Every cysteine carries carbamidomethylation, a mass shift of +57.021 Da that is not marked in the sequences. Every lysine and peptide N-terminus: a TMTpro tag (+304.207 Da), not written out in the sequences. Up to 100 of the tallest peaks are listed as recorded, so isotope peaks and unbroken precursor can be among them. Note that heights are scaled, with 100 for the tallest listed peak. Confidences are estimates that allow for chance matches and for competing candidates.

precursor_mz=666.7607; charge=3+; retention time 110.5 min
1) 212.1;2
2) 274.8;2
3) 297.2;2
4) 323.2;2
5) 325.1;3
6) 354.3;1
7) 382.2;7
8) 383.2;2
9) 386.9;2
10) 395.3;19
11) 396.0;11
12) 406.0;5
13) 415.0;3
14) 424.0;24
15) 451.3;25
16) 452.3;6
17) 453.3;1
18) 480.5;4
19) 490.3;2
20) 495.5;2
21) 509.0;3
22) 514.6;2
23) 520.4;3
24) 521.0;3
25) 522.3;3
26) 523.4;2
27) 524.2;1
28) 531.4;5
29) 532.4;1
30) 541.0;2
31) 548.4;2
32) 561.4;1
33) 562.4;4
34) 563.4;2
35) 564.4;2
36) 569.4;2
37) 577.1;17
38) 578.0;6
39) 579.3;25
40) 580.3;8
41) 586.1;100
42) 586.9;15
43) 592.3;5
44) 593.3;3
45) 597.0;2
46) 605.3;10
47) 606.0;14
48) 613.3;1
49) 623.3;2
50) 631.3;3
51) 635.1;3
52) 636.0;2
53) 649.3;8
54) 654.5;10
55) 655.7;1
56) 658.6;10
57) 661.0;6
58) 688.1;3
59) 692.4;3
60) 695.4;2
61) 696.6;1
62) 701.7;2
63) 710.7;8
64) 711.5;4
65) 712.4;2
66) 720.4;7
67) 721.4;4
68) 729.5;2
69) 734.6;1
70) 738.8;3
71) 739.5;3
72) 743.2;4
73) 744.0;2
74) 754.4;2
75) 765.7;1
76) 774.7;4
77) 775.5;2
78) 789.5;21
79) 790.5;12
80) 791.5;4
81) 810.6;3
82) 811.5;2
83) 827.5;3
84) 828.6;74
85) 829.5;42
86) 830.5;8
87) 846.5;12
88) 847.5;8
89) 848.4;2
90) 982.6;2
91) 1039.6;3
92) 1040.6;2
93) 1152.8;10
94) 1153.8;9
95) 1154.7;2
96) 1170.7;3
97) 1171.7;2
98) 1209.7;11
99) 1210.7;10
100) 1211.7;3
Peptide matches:
1. LLPTVPGGLGPIQK - 99%
Modified residues: only the fixed ones; Calculated mass: 1997.2534 Da; Error: +3.4 ppm; Observed mass: 1997.260 Da; Residues the ladder does not order: L1-L2, P3-V5, P6-G7
Fragment assignments:
y_9²⁺	586.1
b_5	828.6
b_5 13C	829.5
y_2	579.3
y_1	451.3
y_5²⁺	424.0
y_4	789.5
y_4²⁺	395.3
b_9²⁺	577.1
y_4 13C	790.5
y_5	846.5
b_10	1209.7
b_10²⁺	605.3
b_10 13C	1210.7
b_9	1152.8
b_9 13C	1153.8
b_12²⁺	710.7
y_5 13C	847.5
y_2 13C	580.3
y_1 13C	452.3
b_2	531.4
y_2-NH3	562.4
b_4-H2O	711.5
y_7²⁺	509.0
b_8²⁺	520.4
b_8	1039.6
y_3	692.4
y_9	1170.7
b_5-H2O	810.6
y_9 13C	1171.7
b_8 13C	1040.6
y_2-NH3 13C	563.4
b_5-H2O 13C	811.5
b_4-H2O 13C	712.4
b_2 13C	532.4

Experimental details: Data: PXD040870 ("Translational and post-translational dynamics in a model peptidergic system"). Biological source: Rattus norvegicus. Sample conditions: strain: Sprague Dawley; material: supraoptic nucleus (neuronal cell bodies); group: treatments mixed within TMT plex: control and 48 h water deprivation; fraction: 13. Cleaved with trypsin. Spectra were recorded on Orbitrap Fusion Lumos using CID fragmentation. Fragment tolerance: 0.5 m/z.